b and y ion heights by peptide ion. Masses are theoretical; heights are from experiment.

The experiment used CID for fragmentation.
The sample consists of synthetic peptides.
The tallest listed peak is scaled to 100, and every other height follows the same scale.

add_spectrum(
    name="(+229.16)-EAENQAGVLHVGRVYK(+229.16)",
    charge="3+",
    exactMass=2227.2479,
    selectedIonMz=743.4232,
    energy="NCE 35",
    peaks=[(359.213, 12, "b1"), (376.276, 19, "y1"), (397.758, 4, "y4++"), (426.269, 4, "y5++"), (430.250, 8, "b2"), (475.803, 6, "y6++"), (539.339, 12, "y2"), (544.332, 12, "y7++"), (559.292, 19, "b3"), (600.874, 12, "y8++"), (638.407, 23, "y3"), (639.836, 21, "b10++"), (650.409, 4, "y9++"), (673.335, 12, "b4"), (678.919, 46, "y10++"), (689.370, 100, "b11++"), (714.438, 31, "y11++"), (717.881, 23, "b12++"), (778.467, 12, "y12++"), (794.509, 4, "y4"), (795.931, 10, "b13++"), (801.394, 12, "b5"), (835.489, 29, "y13++"), (845.465, 4, "b14++"), (851.530, 10, "y5"), (872.431, 6, "b6"), (900.010, 17, "y14++"), (926.997, 19, "b15++"), (929.453, 12, "b7"), (935.528, 44, "y15++"), (950.598, 12, "y6"), (1028.521, 31, "b8"), (1087.657, 6, "y7"), (1141.605, 10, "b9"), (1200.741, 4, "y8"), (1278.664, 2, "b10"), (1356.831, 2, "y10")]
)

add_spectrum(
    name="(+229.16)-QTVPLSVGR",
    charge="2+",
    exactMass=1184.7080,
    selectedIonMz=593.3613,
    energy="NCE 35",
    peaks=[(175.119, 7, "y1"), (232.140, 4, "y2"), (331.209, 4, "y3"), (358.229, 44, "b1"), (414.751, 2, "y8++"), (418.241, 8, "y4"), (459.276, 35, "b2"), (531.325, 5, "y5"), (558.345, 100, "b3"), (628.378, 87, "y6"), (655.398, 4, "b4"), (727.446, 31, "y7"), (768.482, 21, "b5"), (828.494, 83, "y8"), (855.514, 25, "b6"), (954.582, 13, "b7"), (1011.604, 26, "b8")]
)

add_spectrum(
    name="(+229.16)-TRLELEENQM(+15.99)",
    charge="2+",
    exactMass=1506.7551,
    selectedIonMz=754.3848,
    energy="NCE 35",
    peaks=[(294.112, 2, "y2"), (408.155, 5, "y3"), (421.768, 3, "b5++"), (486.290, 12, "b6++"), (487.319, 4, "b2"), (537.197, 5, "y4"), (550.811, 22, "b7++"), (589.280, 2, "y9++"), (600.403, 4, "b3"), (607.833, 21, "b8++"), (666.240, 2, "y5"), (671.862, 100, "b9++"), (729.446, 16, "b4"), (779.324, 4, "y6"), (842.530, 11, "b5"), (971.572, 20, "b6"), (1021.451, 1, "y8"), (1100.615, 21, "b7"), (1177.552, 2, "y9"), (1214.658, 14, "b8"), (1342.716, 8, "b9")]
)

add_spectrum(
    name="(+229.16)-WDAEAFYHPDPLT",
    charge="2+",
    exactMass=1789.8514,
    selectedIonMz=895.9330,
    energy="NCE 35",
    peaks=[(330.202, 6, "y3"), (416.250, 1, "b1"), (445.229, 7, "y4"), (531.276, 10, "b2"), (542.282, 9, "y5"), (602.314, 2, "b3"), (625.296, 17, "b8++"), (673.822, 2, "b9++"), (679.341, 4, "y6"), (731.356, 100, "b4"), (779.862, 6, "b11++"), (802.393, 8, "b5"), (836.404, 41, "b12++"), (842.404, 4, "y7"), (949.462, 16, "b6"), (989.473, 2, "y8"), (1060.510, 3, "y9"), (1112.525, 35, "b7"), (1189.552, 1, "y10"), (1249.584, 40, "b8"), (1260.589, 6, "y11"), (1375.616, 2, "y12"), (1461.664, 5, "b10")]
)